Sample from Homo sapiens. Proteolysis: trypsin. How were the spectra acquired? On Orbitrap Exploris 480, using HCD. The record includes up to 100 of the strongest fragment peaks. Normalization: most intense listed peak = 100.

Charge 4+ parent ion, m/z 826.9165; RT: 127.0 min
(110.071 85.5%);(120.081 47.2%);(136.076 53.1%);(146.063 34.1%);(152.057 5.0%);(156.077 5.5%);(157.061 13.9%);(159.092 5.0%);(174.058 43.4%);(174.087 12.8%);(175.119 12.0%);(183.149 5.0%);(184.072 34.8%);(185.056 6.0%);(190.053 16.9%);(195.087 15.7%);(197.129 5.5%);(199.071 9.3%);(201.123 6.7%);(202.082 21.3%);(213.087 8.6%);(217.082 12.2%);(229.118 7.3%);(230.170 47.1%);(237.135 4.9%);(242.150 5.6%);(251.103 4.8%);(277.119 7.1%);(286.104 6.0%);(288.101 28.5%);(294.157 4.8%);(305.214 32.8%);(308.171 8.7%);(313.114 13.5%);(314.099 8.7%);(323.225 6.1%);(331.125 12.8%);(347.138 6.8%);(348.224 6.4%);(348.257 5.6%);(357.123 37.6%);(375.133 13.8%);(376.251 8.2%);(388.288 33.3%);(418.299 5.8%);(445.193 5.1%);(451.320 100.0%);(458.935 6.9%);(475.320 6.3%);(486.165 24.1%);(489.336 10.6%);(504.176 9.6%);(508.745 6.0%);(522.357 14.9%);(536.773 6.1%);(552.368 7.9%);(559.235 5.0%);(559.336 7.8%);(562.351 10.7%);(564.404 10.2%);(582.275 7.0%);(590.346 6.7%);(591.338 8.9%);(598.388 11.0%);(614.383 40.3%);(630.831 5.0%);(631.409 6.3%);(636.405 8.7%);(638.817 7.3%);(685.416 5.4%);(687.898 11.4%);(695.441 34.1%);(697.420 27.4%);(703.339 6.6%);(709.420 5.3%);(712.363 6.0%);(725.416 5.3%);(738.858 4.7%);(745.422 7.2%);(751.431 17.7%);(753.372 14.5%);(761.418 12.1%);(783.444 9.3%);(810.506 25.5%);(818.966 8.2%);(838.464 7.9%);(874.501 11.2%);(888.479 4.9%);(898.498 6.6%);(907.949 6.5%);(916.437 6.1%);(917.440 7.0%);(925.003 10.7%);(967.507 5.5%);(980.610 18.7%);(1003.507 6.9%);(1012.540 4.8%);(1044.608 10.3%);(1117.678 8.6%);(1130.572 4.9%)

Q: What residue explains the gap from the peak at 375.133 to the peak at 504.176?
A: Between the peaks lies a gap of 129.043, matching glutamate (E), for which the residue mass is 129.043.

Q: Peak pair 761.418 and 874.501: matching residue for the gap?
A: Gap 113.083: leucine or isoleucine (L/I), residue mass 113.084.

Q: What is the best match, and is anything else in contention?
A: [Acetyl]-MNSELDYYEK[TMTpro]FEEVHGILM[Oxidation]YK[TMTpro] [99%]

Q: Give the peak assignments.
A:
110.071  imm. H
120.081  imm. F
136.076  imm. Y
146.063  a1
174.058  b1
288.101  b2
294.157  int. VHG
305.214  intact tag
308.171  int. HGI
313.114  int. NSE-18
331.125  int. NSE
347.138  a3
357.123  b3-18
375.133  b3
445.193  int. SELD
451.320  y1
486.165  b4-18
504.176  b4
559.336  y7-64(2+)
591.338  y7(2+)
614.383  y2
697.420  y3-64
709.420  int. EK[TMTpro]F
725.416  int. YEK[TMTpro]
761.418  y3
810.506  y4-64
838.464  int. EK[TMTpro]FE
874.501  y4
888.479  int. YYEK[TMTpro]
980.610  y6-64
1044.608  y6

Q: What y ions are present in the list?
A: y1, y2, y3, y4, y6 and y7.

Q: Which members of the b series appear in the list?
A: b1, b2, b3 and b4.